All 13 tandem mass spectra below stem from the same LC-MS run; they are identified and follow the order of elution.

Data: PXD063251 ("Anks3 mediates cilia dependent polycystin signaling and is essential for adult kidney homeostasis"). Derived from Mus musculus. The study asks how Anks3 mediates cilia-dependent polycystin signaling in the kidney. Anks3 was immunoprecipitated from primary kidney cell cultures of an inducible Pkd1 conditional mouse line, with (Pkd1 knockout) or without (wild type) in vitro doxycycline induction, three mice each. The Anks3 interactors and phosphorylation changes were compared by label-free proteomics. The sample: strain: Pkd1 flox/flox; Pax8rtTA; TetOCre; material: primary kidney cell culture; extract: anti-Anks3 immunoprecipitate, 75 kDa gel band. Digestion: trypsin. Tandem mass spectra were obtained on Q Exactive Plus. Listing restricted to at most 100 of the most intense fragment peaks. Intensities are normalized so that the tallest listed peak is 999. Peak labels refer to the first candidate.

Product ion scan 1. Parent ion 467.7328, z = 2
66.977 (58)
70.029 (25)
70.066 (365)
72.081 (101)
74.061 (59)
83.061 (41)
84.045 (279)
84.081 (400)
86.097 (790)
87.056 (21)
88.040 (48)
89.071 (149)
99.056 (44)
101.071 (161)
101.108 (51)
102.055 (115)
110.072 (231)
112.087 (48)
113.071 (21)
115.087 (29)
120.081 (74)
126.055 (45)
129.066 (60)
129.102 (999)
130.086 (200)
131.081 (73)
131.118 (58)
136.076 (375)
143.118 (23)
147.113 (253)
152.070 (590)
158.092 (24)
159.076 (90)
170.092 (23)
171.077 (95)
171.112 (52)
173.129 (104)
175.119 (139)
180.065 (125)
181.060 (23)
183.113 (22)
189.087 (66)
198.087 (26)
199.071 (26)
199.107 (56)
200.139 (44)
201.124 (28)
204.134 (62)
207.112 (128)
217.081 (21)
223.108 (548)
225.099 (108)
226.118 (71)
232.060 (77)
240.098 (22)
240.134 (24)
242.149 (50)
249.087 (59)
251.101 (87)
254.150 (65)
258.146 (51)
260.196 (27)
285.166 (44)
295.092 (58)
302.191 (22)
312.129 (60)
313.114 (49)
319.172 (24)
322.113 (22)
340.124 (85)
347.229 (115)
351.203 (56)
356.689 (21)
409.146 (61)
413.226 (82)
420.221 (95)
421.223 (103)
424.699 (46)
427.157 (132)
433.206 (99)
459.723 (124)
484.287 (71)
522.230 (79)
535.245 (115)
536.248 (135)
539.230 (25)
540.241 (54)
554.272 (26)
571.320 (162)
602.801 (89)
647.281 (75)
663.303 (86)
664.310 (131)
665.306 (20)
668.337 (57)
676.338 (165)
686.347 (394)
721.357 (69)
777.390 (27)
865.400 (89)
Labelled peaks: 175.119 (y1+ +R), 319.172 (y3+ +GS), 420.221 (y4+ +T), 535.245 (y5+ +D), 663.303 (y6+ +Q), 159.076 (b2+ +AS), 158.092 (y1-NH3+), 254.150 (b3-H2O+), 131.081 (a2+), 74.061 (imm(T)), 84.045 (imm(Q-NH3)), 86.097 (imm(L/I)), 88.040 (imm(D)), 101.071 (imm(Q)), 112.087 (imm(R-NH3))
Suggested sequence: ASLQDTGSR (confidence 90%)
Calculated mass: 933.4516 Da; Precursor error: -0.6 ppm; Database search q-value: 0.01; Protein match: Zinc finger and SCAN domain-containing protein 21 (Zscan21, Q07231)

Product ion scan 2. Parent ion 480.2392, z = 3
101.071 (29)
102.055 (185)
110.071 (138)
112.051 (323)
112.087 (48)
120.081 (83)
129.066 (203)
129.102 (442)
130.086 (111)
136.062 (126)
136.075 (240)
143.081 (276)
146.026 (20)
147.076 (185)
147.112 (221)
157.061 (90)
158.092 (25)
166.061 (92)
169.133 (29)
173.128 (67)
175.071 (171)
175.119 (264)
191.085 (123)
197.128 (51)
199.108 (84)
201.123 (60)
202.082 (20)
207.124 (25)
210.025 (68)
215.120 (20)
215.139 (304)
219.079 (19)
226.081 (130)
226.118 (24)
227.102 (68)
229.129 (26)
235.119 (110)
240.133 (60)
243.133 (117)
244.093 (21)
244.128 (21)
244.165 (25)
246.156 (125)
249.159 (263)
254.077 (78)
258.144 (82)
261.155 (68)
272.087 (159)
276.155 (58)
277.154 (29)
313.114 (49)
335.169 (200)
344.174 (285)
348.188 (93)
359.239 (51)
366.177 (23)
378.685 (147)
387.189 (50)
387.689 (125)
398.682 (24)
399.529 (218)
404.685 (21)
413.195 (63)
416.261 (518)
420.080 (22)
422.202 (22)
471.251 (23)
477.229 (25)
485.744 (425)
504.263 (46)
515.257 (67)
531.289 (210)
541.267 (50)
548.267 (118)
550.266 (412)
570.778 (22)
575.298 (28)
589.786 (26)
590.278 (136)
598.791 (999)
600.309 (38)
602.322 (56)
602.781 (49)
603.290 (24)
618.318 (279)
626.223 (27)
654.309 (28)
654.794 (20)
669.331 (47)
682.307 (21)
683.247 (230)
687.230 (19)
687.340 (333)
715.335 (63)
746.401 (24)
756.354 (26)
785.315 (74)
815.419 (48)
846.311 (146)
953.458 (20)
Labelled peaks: 175.119 (y1+ +R), 515.257 (y4+ +PNE), 485.744 (y8++), 550.266 (y9++ +E), 598.791 (y10++ +P), 399.529 (y10+++), 243.133 (b2+ +LE), 654.309 (b6+), 158.092 (y1-NH3+), 953.458 (y8-NH3+), 477.229 (y8-NH3++), 589.786 (y10-H2O++), 590.278 (y10-NH3++), 654.794 (y11-NH3++), 215.139 (a2+), 101.071 (imm(Q)), 102.055 (imm(E)), 112.087 (imm(R-NH3))
Suggested sequence: LEPEGQNRPNER (confidence 99%)
Calculated mass: 1437.6961 Da; Precursor error: -0.2 ppm; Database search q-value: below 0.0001; Protein match: Histone-lysine N-methyltransferase NSD3 (Nsd3, Q6P2L6)

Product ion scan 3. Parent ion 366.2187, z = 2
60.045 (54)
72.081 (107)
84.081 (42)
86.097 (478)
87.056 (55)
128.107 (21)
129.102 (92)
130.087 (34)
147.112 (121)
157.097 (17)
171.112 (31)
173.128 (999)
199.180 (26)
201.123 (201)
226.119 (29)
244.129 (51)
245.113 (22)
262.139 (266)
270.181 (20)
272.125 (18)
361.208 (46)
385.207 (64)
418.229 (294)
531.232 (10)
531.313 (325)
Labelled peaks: 147.112 (y1+ +K), 262.139 (y2+ +D), 361.208 (y3+ +V), 418.229 (y4+ +G), 531.313 (y5+ +I), 201.123 (b2+ +SL), 129.102 (y1-H2O+), 130.087 (y1-NH3+), 244.129 (y2-H2O+), 245.113 (y2-NH3+), 60.045 (a1+), 173.128 (a2+), 157.097 (internal GV), 171.112 (internal IG), 270.181 (internal IGV), 272.125 (internal GVD), 385.207 (internal IGVD), 72.081 (imm(V)), 84.081 (imm(K-NH3)), 86.097 (imm(L/I))
Suggested sequence: SLIGVDK (confidence 99%)
Calculated mass: 730.4225 Da; Precursor error: +0.5 ppm; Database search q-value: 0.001; Protein match: Rab11 family-interacting protein 5 (Rab11fip5, Q8R361)

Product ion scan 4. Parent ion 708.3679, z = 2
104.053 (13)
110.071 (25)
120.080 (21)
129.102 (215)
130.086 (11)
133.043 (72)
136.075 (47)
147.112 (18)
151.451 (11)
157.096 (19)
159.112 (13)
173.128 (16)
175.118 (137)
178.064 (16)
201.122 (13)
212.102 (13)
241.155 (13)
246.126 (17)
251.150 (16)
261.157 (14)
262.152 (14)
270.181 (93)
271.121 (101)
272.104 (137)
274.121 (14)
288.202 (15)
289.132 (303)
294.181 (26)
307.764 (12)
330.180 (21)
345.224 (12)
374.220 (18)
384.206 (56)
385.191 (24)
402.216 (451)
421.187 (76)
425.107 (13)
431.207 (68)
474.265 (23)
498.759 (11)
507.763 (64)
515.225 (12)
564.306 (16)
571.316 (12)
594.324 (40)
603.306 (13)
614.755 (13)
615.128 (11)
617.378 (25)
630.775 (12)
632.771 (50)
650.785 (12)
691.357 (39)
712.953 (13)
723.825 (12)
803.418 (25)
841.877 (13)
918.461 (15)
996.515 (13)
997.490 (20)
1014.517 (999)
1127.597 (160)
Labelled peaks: 175.118 (y1+ +R), 345.224 (y3+ +AV), 474.265 (y4+ +E), 603.306 (y5+ +E), 803.418 (y7+ +TV), 1014.517 (y9+ +PN), 507.763 (y9++), 1127.597 (y10+ +I), 564.306 (y10++), 289.132 (b2+ +C[Carbamidomethyl]K), 402.216 (b3+ +I), 996.515 (y9-H2O+), 997.490 (y9-NH3+), 498.759 (y9-H2O++), 271.121 (b2-H2O+), 272.104 (b2-NH3+), 384.206 (b3-H2O+), 385.191 (b3-NH3+), 133.043 (a1+), 374.220 (a3+), 173.128 (internal TV-CO), 201.122 (internal TV), 212.102 (internal PN)
Suggested sequence: C[Carbamidomethyl]KIPNTVEEAVR (confidence 99%)
Calculated mass: 1414.7238 Da; Precursor error: -1.8 ppm; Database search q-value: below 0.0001

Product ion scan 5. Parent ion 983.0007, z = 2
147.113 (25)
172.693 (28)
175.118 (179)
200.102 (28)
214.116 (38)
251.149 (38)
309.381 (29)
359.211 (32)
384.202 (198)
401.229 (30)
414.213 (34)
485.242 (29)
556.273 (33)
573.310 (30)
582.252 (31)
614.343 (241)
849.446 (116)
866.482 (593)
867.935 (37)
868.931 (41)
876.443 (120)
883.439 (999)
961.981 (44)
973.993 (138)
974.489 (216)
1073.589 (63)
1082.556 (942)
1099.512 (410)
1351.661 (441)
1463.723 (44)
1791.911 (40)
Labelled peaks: 175.118 (y1+ +R), 573.310 (y6+), 866.482 (y9+ +PPV), 1082.556 (y11+ +SE), 1351.661 (y14+ +PGD), 876.443 (y17++ +PFR), 214.116 (b2+ +VN), 614.343 (b5+ +PFR), 883.439 (b8+ +PGD), 1099.512 (b10+ +SE), 1463.723 (b14+), 414.213 (y4-NH3+), 485.242 (y5-NH3+), 867.935 (y17-NH3++), 973.993 (prec-H2O++), 974.489 (prec-NH3++), 200.102 (internal AQ), 401.229 (internal PFR)
Suggested sequence: VNPFRPGDSEPPVAAGAQR (confidence 90%)
Calculated mass: 1963.9864 Da; Precursor error: +0.2 ppm; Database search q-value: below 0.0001; Protein match: Zyxin (Zyx, Q62523)

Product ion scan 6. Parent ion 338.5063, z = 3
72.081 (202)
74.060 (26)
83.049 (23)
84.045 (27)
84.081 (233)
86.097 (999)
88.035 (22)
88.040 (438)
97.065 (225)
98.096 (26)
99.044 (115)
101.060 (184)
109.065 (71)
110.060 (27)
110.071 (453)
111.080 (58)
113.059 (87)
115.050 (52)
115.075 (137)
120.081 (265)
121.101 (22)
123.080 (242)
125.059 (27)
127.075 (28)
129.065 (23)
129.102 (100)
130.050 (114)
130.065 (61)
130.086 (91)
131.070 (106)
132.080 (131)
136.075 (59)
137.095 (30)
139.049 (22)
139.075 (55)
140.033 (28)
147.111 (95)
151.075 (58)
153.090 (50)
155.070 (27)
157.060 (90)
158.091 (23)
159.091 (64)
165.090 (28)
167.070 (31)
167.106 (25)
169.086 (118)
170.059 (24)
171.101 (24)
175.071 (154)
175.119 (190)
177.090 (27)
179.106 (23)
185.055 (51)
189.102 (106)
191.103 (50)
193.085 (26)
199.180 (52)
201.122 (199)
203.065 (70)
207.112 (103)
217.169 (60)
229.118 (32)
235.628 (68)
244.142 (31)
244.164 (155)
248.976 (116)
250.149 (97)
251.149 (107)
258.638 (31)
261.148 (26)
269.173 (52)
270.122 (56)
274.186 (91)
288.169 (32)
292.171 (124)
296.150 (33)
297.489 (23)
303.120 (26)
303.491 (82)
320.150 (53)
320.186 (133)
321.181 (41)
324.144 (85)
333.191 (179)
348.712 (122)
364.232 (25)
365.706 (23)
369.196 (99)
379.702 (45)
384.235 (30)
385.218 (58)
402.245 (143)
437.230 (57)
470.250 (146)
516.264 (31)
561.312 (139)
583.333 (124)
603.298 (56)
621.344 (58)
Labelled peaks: 147.111 (y1+ +K), 74.060 (y1++), 333.191 (y2+ +W), 470.250 (y3+ +H), 235.628 (y3++), 583.333 (y4+ +L), 292.171 (y4++), 348.712 (y5++ +L), 203.065 (b2+ +DS), 129.102 (y1-H2O+), 130.086 (y1-NH3+), 185.055 (b2-H2O+), 88.040 (a1+), 175.071 (a2+), 364.232 (internal LLH), 437.230 (internal LHW), 84.081 (imm(K-NH3)), 86.097 (imm(L/I)), 110.071 (imm(H)), 159.091 (imm(W))
Suggested sequence: DSDLLHWK (confidence 99%)
Calculated mass: 1012.4978 Da; Precursor error: -0.7 ppm; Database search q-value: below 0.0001; Protein match: Anaphase-promoting complex subunit 5 (Anapc5, Q8BTZ4)

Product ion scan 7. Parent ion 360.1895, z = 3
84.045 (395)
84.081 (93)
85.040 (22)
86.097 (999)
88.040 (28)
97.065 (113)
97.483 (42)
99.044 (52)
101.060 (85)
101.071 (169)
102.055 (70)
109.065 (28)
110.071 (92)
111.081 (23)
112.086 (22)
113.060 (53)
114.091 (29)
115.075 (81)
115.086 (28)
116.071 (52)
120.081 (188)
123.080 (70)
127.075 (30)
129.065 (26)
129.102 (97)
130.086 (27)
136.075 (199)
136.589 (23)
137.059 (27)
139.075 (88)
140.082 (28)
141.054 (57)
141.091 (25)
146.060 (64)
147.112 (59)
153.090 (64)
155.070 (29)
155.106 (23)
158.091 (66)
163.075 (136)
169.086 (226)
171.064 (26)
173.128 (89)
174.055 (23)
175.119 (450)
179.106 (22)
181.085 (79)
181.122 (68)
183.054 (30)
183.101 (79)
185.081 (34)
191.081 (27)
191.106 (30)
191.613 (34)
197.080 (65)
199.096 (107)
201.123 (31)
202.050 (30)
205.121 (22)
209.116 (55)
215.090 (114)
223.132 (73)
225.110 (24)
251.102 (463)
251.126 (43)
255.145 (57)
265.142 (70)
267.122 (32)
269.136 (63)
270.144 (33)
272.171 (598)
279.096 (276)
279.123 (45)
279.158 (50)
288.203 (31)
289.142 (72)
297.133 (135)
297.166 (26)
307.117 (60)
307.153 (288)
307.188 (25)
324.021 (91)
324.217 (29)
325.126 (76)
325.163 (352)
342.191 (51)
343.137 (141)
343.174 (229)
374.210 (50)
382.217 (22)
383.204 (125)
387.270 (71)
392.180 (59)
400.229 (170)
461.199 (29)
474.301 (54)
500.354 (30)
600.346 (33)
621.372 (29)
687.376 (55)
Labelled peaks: 175.119 (y1+ +R), 272.171 (y2+ +P), 136.589 (y2++), 400.229 (y3+ +Q), 600.346 (y5+ +SL), 687.376 (y6+ +S), 279.096 (b2+ +DY), 392.180 (b3+ +L), 158.091 (y1-NH3+), 255.145 (y2-NH3+), 382.217 (y3-H2O+), 383.204 (y3-NH3+), 461.199 (b4-H2O+), 88.040 (a1+), 251.102 (a2+), 84.045 (imm(Q-NH3)), 86.097 (imm(L/I)), 101.071 (imm(Q)), 112.086 (imm(R-NH3)), 136.075 (imm(Y))
Suggested sequence: DYLSSLQPR (confidence 99%)
Calculated mass: 1077.5455 Da; Precursor error: +1.1 ppm; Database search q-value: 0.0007; Protein match: THO complex subunit 5 homolog (Thoc5, Q8BKT7)

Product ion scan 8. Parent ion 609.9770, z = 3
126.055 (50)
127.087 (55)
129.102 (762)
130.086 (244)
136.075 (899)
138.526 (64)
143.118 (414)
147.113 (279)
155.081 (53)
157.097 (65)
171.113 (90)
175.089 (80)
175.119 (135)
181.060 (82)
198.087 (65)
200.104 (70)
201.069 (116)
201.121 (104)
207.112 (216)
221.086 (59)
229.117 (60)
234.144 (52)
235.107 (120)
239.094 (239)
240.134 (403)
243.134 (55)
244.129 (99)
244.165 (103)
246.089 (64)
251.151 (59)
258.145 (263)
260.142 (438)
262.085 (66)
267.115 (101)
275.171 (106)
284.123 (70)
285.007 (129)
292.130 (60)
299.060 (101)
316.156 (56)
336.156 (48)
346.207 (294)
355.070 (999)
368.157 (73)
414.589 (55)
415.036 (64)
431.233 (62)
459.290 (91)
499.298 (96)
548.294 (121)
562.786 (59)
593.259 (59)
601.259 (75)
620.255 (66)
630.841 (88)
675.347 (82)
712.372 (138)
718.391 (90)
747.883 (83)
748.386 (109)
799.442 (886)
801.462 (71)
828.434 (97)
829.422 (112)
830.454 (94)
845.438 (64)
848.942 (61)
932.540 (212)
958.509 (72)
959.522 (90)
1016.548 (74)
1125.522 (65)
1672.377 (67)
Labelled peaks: 147.113 (y1+ +K), 275.171 (y2+ +Q), 346.207 (y3+ +A), 459.290 (y4+ +I), 830.454 (y7+ +EEL), 958.509 (y8+ +Q), 548.294 (y9++ +H), 718.391 (y12++ +NIL), 848.942 (y14++ +NM[Oxidation]), 246.089 (b2+ +MN), 620.255 (b5+ +M[Oxidation]NI), 129.102 (y1-H2O+), 130.086 (y1-NH3+), 258.145 (y2-NH3+)
Suggested sequence: MNM[Oxidation]NILHQEELIAQK (confidence 90%); else M[Oxidation]NMNILHQEELIAQK (confidence 5%)
Same sequence; the site is what is uncertain.
Calculated mass: 1826.9019 Da; Precursor error: +4.0 ppm; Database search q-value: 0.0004; Protein match: SURP and G-patch domain-containing protein 1 (Sugp1, Q8CH02)

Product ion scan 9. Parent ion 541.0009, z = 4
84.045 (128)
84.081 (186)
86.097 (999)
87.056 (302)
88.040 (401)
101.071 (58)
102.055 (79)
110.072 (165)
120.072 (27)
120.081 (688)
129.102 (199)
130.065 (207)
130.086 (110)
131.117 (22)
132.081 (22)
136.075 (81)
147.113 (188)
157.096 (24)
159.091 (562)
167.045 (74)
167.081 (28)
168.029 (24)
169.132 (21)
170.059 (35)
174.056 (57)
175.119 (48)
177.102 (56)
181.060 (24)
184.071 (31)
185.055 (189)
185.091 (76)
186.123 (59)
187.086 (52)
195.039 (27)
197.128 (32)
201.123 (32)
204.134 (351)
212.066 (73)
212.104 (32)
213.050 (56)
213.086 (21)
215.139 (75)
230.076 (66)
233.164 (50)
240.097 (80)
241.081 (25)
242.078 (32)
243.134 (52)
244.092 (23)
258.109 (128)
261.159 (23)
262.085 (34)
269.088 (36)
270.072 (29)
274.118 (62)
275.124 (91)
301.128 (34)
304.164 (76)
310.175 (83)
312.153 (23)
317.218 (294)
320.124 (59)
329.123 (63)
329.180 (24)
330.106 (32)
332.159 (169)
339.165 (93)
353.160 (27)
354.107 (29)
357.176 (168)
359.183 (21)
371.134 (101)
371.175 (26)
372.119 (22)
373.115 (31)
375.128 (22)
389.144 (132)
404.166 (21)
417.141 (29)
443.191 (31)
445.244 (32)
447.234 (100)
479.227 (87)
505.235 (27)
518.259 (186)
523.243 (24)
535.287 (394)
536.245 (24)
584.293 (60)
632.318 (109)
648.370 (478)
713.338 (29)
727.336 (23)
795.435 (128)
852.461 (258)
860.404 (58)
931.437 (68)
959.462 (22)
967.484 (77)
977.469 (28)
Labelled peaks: 147.113 (y1+ +K), 310.175 (y2+ +Y), 447.234 (y3+ +H), 584.293 (y4+ +H), 713.338 (y5+ +E), 860.404 (y6+ +F), 931.437 (y7+ +A), 258.109 (b2+ +QE), 357.176 (b3+ +V), 727.336 (b6+ +PSW), 129.102 (y1-H2O+), 130.086 (y1-NH3+), 240.097 (b2-H2O+), 241.081 (b2-NH3+), 339.165 (b3-H2O+), 101.071 (a1+), 329.180 (a3+), 404.166 (internal EHH), 84.045 (imm(E-H2O)), 84.081 (imm(K-NH3)), 86.097 (imm(L/I)), 87.056 (imm(N)), 102.055 (imm(E)), 110.072 (imm(H)), 120.081 (imm(F)), 136.075 (imm(Y)), 159.091 (imm(W))
Suggested sequence: QEVPSWLENM[Oxidation]AFEHHYK (confidence 99%)
Calculated mass: 2159.9735 Da; Precursor error: +0.5 ppm; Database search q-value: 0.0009

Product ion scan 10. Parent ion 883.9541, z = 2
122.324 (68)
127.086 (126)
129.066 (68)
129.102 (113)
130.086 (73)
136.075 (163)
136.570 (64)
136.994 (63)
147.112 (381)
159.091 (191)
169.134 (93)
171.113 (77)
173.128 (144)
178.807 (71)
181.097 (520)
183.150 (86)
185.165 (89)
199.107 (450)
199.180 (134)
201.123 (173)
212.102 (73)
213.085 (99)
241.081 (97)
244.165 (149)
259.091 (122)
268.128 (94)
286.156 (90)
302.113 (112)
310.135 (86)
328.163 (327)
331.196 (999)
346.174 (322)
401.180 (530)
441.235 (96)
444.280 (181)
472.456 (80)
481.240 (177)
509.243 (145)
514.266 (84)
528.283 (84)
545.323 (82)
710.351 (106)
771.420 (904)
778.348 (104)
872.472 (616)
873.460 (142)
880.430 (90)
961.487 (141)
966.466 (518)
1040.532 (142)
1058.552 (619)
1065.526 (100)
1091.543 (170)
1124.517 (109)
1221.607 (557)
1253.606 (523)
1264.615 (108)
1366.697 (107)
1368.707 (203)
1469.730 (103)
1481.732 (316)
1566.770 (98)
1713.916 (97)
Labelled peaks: 147.112 (y1+ +K), 331.196 (y3+ +PS), 444.280 (y4+ +L), 545.323 (y5+ +T), 771.420 (y7+ +PE), 872.472 (y8+ +T), 1058.552 (y9+ +W), 1221.607 (y10+ +Y), 1469.730 (y12+ +TF), 1566.770 (y13+ +P), 201.123 (b2+ +LS), 129.102 (y1-H2O+), 130.086 (y1-NH3+), 1040.532 (y9-H2O+), 528.283 (b5-H2O+), 173.128 (a2+), 171.113 (internal PT-CO), 181.097 (internal PT-H2O), 199.107 (internal PT), 328.163 (internal PTF-H2O), 346.174 (internal PTF), 441.235 (internal PETL), 136.075 (imm(Y)), 159.091 (imm(W))
Suggested sequence: LSPTFYWTPETLPSK (confidence 99%)
Calculated mass: 1765.8927 Da; Precursor error: +0.5 ppm; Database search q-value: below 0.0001; Protein match: KAT8 regulatory NSL complex subunit 1-like protein (Kansl1l, Q5DTI6)

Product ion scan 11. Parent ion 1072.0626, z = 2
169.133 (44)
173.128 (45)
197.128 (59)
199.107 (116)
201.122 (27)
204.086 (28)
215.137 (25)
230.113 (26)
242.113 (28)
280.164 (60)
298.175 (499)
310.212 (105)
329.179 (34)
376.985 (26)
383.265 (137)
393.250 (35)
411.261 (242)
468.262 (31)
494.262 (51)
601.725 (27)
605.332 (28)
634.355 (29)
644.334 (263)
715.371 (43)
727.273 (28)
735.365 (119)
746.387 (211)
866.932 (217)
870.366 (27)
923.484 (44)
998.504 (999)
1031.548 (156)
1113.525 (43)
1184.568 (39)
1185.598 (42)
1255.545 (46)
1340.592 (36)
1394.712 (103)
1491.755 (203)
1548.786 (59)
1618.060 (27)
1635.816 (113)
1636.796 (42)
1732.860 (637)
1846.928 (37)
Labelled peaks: 644.334 (y6+), 715.371 (y7+ +A), 998.504 (y9+ +PW), 1113.525 (y10+ +D), 1184.568 (y11+ +A), 1394.712 (y13+ +PI), 1491.755 (y14+ +P), 746.387 (y14++), 1548.786 (y15+ +G), 1635.816 (y16+ +S), 1732.860 (y17+ +P), 866.932 (y17++), 923.484 (y18++ +L), 199.107 (b2+ +TP), 298.175 (b3+ +V), 411.261 (b4+ +L), 280.164 (b3-H2O+), 393.250 (b4-H2O+), 634.355 (b7-H2O+), 383.265 (a4+), 169.133 (internal PV-CO), 197.128 (internal PV), 242.113 (internal PSG), 310.212 (internal PVL), 494.262 (internal PPIAD)
Suggested sequence: TPVLPSGPPIADPWAPSSPTR (confidence 99%)
Calculated mass: 2142.1110 Da; Precursor error: -0.1 ppm; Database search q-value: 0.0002; Protein match: Epsin-3 (Epn3, Q91W69)

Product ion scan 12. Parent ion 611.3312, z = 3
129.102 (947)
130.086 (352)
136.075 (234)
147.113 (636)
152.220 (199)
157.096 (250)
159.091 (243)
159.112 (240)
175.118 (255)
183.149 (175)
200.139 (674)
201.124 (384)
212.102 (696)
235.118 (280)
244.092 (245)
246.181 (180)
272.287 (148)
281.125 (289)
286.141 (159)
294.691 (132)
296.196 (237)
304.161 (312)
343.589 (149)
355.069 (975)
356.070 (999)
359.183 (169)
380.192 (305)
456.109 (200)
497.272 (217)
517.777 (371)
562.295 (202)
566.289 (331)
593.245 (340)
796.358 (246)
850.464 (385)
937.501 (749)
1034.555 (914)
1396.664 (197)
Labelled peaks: 147.113 (y1+ +K), 246.181 (y2+ +V), 850.464 (y7+), 937.501 (y8+ +S), 1034.555 (y9+ +P), 517.777 (y9++), 212.102 (b2+ +NP), 497.272 (b5+ +SVV), 129.102 (y1-H2O+), 130.086 (y1-NH3+), 281.125 (b3-H2O+), 380.192 (b4-H2O+), 566.289 (b6-H2O+), 286.141 (internal TPS)
Suggested sequence: NPSVVSLTPSTFNELVK (confidence 90%)
Calculated mass: 1830.9727 Da; Precursor error: -0.5 ppm; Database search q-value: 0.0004; Protein match: DnaJ homolog subfamily C member 10 (Dnajc10, Q9DC23)

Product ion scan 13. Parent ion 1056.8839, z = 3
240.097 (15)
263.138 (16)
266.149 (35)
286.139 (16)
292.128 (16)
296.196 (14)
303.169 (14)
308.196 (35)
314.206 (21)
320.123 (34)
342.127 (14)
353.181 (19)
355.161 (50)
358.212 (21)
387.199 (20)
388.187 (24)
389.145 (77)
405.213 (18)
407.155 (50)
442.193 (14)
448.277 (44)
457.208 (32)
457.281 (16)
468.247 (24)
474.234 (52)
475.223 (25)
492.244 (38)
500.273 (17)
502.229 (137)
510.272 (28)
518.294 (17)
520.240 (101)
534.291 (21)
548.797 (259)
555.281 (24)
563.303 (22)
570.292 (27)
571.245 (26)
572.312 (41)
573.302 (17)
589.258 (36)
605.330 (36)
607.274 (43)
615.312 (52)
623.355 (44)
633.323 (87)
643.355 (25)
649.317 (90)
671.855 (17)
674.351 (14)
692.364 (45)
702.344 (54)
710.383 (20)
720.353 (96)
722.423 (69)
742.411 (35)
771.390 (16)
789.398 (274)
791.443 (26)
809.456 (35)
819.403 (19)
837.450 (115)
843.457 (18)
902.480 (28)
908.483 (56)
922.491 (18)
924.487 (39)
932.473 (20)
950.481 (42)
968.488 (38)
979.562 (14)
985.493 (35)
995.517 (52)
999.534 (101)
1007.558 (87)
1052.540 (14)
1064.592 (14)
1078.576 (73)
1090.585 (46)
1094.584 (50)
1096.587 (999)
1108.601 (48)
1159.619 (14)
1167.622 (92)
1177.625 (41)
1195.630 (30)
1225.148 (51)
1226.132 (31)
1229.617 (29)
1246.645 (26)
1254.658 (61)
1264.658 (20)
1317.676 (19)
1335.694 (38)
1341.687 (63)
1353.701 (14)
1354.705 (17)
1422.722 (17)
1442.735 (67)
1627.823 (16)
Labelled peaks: 448.277 (y4+), 563.303 (y5+ +D), 789.398 (y7+ +PE), 902.480 (y8+ +L), 999.534 (y9+ +P), 500.273 (y9++), 1096.587 (y10+ +P), 548.797 (y10++), 1167.622 (y11+ +A), 1254.658 (y12+ +S), 1341.687 (y13+ +S), 1442.735 (y14+ +T), 1225.148 (y24++), 320.123 (b3+ +DGF), 407.155 (b4+ +S), 520.240 (b5+ +L), 633.323 (b6+ +I), 720.353 (b7+ +S), 985.493 (b10+ +PPA), 1229.617 (b12+ +PF), 1627.823 (b16+), 771.390 (y7-H2O+), 1078.576 (y10-H2O+), 389.145 (b4-H2O+), 502.229 (b5-H2O+), 615.312 (b6-H2O+), 702.344 (b7-H2O+), 292.128 (a3+), 492.244 (a5+), 605.330 (a6+), 692.364 (a7+), 266.149 (internal PPA), 286.139 (internal VDA), 296.196 (internal SLI-H2O), 308.196 (internal PPL), 314.206 (internal SLI), 342.127 (internal PED), 353.181 (internal SPPA), 358.212 (internal PFL), 405.213 (internal GFSL), 457.281 (internal PFLV), 510.272 (internal PPAPF), 534.291 (internal PPLPE), 623.355 (internal PPAPFL), 649.317 (internal PPLPED)
Suggested sequence: DGFSLISPPAPFLVDAVTSSAPPLPEDSTLK (confidence 99%)
Calculated mass: 3167.6278 Da; Precursor error: +0.6 ppm; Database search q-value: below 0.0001; Protein match: Band 4.1-like protein 5 (Epb41l5, Q8BGS1)